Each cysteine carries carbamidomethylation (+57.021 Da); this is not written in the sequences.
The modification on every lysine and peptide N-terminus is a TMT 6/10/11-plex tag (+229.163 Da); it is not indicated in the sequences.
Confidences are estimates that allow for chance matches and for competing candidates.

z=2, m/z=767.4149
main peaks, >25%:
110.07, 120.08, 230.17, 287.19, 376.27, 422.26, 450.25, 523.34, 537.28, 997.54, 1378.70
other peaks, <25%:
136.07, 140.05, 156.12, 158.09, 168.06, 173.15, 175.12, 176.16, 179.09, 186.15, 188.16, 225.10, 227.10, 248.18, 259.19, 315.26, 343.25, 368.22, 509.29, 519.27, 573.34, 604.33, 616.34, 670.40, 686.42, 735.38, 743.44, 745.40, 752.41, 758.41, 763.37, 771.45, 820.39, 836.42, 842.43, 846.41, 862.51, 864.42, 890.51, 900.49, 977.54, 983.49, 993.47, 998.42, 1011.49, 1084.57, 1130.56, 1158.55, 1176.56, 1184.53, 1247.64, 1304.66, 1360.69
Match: GYSPETFFK
ID confidence: 0.99
Modifications: only the fixed ones
Formula: C68[13C]8H110N12[15N]2O19
Theoretical neutral mass: 1532.8281 Da
Mass error: -8.4 ppm
Bonds covered: 8 of 8
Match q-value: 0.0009
From protein: Vitellogenin (NEMVEDRAFT_v1g205229, A7S177)
Neutral mass: 1532.815 Da
Peptide ends: one end was not made by the enzyme
Order not shown by the fragments: none
Assignments: 230.17 is tag ion, 537.28 is b3, 997.54 is y6, 376.27 is y1, 450.25 is b2, 523.34 is y2, 287.19 is b1, 422.26 is a2, 120.08 is F immonium, 771.45 is y4, 509.29 is a3, 763.37 is b5, 1084.57 is y7, 670.40 is y3, 864.42 is b6, 1011.49 is b7, 758.41 is p-H2O++, 1158.55 is b8, 983.49 is a7, 136.07 is Y immonium, 1247.64 is y8, 259.19 is a1, 735.38 is a5, 836.42 is a6, 993.47 is b7-H2O, 900.49 is y5, 519.27 is b3-H2O, 1130.56 is a8, 846.41 is b6-H2O, 227.10 is int. PE

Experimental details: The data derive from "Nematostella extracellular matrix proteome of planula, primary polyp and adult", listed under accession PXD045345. The sample was taken from Nematostella vectensis. The proteins had been digested by trypsin. Data acquired on Q Exactive.